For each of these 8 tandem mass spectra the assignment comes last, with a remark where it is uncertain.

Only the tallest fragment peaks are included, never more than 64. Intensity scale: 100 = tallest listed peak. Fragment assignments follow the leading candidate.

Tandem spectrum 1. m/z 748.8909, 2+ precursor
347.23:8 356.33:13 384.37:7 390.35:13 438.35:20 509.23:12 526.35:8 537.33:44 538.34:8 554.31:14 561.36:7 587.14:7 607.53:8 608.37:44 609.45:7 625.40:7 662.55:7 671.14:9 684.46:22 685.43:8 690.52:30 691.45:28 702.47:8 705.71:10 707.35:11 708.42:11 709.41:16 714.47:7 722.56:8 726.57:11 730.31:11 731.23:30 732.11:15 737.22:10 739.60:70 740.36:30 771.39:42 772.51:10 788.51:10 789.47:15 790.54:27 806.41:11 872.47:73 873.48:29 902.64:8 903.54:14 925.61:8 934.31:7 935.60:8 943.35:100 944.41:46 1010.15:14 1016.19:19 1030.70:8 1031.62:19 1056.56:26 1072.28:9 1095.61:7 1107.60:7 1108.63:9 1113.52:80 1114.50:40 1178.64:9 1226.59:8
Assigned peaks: 347.23 y3 +AEK, 561.36 y5 +TL, 690.52 y6 +E, 789.47 y7 +V, 902.64 y8 +L, 1030.70 y9 +Q, 934.31 b8, 788.51 b7-NH3
Rank 1: TSEFQLVETLAEK as its M+2 isotope, probability 30%; alternatively TSEFQ(deam)LVETLAEK as its M+1 isotope, probability 30%

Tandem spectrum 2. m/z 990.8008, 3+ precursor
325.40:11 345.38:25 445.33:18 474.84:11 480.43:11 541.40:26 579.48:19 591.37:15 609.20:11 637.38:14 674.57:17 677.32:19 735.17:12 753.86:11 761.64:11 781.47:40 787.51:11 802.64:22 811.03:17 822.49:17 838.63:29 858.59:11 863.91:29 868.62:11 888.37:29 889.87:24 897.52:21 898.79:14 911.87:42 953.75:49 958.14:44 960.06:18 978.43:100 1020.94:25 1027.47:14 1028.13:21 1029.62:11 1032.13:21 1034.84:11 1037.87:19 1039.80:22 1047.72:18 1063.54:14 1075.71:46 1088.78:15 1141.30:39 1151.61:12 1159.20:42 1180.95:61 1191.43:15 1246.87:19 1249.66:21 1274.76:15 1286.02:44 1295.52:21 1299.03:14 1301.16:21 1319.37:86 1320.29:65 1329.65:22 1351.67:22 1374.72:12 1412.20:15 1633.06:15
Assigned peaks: 674.57 y6, 787.51 y7 +I, 1029.62 y9 +LE, 1180.95 y21++, 609.20 b5, 1295.52 b11, 1027.47 b18++, 1319.37 b23++, 897.52 b16-H2O++, 541.40 y5-H2O or b9++, 1412.20 b25++ or y25-H2O++
Rank 1: QSYTEPDEMDVSTQISELEIDLIDAK as its M+1 isotope, probability 90%

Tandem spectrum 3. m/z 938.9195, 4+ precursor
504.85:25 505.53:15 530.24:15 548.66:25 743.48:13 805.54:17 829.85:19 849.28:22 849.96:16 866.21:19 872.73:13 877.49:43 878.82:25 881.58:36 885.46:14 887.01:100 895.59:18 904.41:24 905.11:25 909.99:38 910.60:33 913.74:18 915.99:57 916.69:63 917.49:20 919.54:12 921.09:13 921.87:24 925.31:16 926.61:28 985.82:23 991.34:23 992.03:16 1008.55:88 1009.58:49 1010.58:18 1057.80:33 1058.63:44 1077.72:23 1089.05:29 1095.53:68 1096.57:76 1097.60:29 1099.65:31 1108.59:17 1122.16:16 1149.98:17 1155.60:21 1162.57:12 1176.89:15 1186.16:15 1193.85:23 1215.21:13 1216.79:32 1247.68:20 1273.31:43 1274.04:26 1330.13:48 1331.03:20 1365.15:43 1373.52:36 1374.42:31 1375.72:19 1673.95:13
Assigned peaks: 1008.55 y8, 504.85 y8++, 1095.53 y9 +S, 1089.05 y29+++, 872.73 b17++, 1057.80 b20++ +QEI, 1273.31 b24++, 849.28 b24+++, 887.01 b25+++ +I, 1373.52 b26++ +S, 915.99 b26+++, 1193.85 b33+++, 992.03 b19-H2O++, 991.34 b28+++ or y8-NH3, 1009.58 y8 isotope
Rank 1: TGNTN(deam)GDSDHTAISHFSQEITTDNISPEYQSQTR, probability 60%; alternatively TGN(deam)TNGDSDHTAISHFSQEITTDNISPEYQSQTR, probability 10%; alternatively TGNTNGDSDHTAISHFSQEITTDN(deam)ISPEYQSQTR, probability 10%

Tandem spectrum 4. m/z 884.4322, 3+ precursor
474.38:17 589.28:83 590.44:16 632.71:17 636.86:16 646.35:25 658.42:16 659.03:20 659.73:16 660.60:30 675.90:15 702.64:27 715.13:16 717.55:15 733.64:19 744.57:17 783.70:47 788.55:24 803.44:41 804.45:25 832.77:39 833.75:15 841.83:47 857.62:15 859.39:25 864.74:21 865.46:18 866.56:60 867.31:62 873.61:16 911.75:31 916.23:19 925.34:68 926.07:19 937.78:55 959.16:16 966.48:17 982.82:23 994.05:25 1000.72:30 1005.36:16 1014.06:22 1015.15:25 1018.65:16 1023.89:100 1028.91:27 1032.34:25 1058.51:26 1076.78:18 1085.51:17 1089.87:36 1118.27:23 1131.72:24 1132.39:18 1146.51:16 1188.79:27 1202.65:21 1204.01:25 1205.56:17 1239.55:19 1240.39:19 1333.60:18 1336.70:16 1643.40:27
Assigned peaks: 589.28 y6, 803.44 y8 +TI, 1202.65 y12, 658.42 y13++ +L, 715.13 y14++ +I, 865.46 y17++ +TLS, 1132.39 y22++, 646.35 b7, 1336.70 b13, 925.34 b18++, 1032.34 b20++ +TI, 1239.55 b25++, 1205.56 b12-H2O, 590.44 y6 isotope, 804.45 y8 isotope
Rank 1: ESGDGTVFETLSILGN(deam)NITIGGADNR, probability 55%; alternatively ESGDGTVFETLSILGNN(deam)ITIGGADNR, probability 30%

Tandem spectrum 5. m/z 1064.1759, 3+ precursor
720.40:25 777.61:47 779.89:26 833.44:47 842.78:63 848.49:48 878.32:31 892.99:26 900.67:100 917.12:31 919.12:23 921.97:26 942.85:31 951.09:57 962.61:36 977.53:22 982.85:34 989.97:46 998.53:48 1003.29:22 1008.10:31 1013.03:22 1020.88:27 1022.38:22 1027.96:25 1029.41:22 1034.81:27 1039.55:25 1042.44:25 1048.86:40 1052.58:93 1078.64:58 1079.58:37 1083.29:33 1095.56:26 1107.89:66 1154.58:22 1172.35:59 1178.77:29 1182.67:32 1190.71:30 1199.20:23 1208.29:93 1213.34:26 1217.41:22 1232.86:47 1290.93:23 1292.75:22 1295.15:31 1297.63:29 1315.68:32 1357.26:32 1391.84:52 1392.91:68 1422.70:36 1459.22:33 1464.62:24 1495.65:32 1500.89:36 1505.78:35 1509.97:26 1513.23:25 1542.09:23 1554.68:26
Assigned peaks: 777.61 y7, 848.49 y8 +A, 977.53 y9 +E, 1078.64 y10 +T, 1290.93 y12 +LV, 1391.84 y13 +T, 1495.65 y29++, 900.67 b18++, 951.09 b19++ +T, 1107.89 b22++ +LVT, 1172.35 b23++ +E, 1315.68 b26++ +ADT, 1422.70 b28++ +TL, 1554.68 b15-H2O, 1079.58 y10 isotope
Rank 1: AENTDSTHTAWATAN(deam)GAVTLVTEADTTLTAR, probability 40%; alternatively AEN(deam)TDSTHTAWATANGAVTLVTEADTTLTAR, probability 25%

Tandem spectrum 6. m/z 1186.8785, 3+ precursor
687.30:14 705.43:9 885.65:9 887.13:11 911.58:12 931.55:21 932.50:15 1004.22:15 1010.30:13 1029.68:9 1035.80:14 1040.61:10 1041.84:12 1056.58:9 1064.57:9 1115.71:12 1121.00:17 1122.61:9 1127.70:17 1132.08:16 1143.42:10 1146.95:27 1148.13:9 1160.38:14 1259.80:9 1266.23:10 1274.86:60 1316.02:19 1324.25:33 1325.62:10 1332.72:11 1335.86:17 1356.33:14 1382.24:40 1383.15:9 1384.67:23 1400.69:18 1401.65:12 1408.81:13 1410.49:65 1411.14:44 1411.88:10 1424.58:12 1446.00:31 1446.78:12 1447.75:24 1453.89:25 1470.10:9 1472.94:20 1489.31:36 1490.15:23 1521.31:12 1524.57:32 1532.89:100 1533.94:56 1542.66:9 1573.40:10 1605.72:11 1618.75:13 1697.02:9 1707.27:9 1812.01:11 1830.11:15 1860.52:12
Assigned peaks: 1408.81 y13, 1274.86 y25++, 1324.25 y26++ +V, 1410.49 y28++ +GD, 1446.00 y29++ +A, 1489.31 y30++ +S, 1532.89 y31++ +S, 1707.27 y34++ +YSV, 1010.30 b11, 1618.75 y16-NH3, 1573.40 y32-H2O++, 1411.14 b29-H2O++, 931.55 y9 or y18++
Rank 1: SGYSVSSAGDVNGDGLDDLIVGAYQADPDNKSDAGK as its M+1 isotope, probability 80%; alternatively SGYSVSSAGDVNGDGLDDLIVGAYQADPDN(deam)KSDAGK, probability 5%

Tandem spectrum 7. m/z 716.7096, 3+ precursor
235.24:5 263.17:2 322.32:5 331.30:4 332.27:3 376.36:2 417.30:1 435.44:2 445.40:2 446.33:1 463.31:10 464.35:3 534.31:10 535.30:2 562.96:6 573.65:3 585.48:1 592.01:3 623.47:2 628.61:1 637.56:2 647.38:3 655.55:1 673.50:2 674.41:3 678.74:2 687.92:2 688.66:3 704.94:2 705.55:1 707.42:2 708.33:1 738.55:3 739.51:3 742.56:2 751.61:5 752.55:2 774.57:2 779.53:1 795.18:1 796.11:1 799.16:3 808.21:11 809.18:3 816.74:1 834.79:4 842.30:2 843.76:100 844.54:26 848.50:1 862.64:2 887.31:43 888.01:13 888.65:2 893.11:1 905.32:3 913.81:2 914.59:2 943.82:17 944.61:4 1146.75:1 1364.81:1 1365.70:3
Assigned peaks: 322.32 y2 +FR, 534.31 y4 +PD, 647.38 y5 +I, 573.65 y10++, 738.55 y13++ +TTK, 843.76 y15++ +PI, 562.96 y15+++, 887.31 y16++ +S, 943.82 y17++ +L, 263.17 b2 +N(deam)F, 463.31 b4 +LS, 673.50 b6 +PI, 774.57 b7 +T, 751.61 b14++, 808.21 b15++ +I, 742.56 b14-H2O++, 799.16 b15-H2O++, 235.24 a2, 464.35 b4 isotope, 535.30 y4 isotope
Rank 1: N(deam)FLSPITTKPWGSAIPDFR, probability 95%

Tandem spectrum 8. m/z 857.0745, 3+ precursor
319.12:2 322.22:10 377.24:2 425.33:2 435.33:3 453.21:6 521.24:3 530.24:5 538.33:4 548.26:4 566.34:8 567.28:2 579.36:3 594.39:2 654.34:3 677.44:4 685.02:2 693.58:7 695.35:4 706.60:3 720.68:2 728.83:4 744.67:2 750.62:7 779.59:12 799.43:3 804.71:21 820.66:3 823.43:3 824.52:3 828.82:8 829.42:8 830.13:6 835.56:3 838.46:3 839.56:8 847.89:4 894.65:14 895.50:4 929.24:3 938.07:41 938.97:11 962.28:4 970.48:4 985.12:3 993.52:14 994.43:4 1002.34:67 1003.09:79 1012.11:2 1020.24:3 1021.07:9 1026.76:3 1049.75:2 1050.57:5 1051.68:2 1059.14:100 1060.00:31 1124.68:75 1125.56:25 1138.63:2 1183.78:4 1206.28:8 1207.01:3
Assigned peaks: 319.12 y3 +N(deam)GK, 579.36 y5 +M(ox)I, 823.43 y7 +ED, 1050.57 y9 +NI, 693.58 y12++ +VVH, 779.59 y14++ +TA, 894.65 y16++ +MV, 938.07 y17++ +S, 1002.34 y18++ +E, 1059.14 y19++ +I, 1124.68 y20++ +M, 1206.28 y21++ +Y, 804.71 y21+++, 322.22 b3 +TGY, 453.21 b4 +M, 566.34 b5 +I, 695.35 b6 +E, 1183.78 b21++, 993.52 y18-H2O++, 567.28 b5 isotope, 1051.68 y9 isotope
Rank 1: TGYMIESMVTAVVHNIEDM(ox)IN(deam)GK, probability 95%

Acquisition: Organisms in this study: Bathymodiolus thermophilus and Bathymodiolus azoricus. Recorded for this sample: material: gill tissue. The proteins underwent trypsin digestion. Low-resolution MS/MS; allow 0.5 m/z on fragment masses.